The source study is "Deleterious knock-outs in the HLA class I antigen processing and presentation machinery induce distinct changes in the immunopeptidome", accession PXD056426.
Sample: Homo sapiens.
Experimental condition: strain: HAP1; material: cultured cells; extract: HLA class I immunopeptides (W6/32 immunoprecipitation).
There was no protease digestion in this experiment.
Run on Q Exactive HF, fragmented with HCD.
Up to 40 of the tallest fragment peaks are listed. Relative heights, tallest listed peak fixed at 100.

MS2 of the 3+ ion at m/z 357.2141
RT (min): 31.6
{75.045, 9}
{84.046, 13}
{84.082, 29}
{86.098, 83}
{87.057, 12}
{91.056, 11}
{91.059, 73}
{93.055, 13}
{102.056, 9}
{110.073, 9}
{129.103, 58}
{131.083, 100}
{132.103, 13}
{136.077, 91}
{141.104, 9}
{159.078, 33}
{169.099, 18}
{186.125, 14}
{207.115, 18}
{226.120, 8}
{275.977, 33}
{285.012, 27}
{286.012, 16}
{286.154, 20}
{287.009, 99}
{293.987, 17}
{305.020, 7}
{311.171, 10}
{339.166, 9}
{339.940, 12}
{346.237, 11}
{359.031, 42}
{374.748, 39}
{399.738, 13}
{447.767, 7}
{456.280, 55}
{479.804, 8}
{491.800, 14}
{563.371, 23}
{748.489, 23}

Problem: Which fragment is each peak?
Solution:
Imm-K-NH3	84.082
Imm-L/I	86.098
a2+	131.083
y1+	132.103
Imm-Y	136.077
b2+	159.078
internal-GK	186.125
y5++	346.237
y6++	374.748
y7-NH3++	447.767
y7++	456.280
y8++	491.800
y4+	563.371
y6+	748.489

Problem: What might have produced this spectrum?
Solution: SAYGKFRKL
P(correct): 99%

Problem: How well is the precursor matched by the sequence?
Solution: Against the calculated m/z of 357.2099, the error is +11.6 ppm.

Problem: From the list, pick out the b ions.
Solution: b2.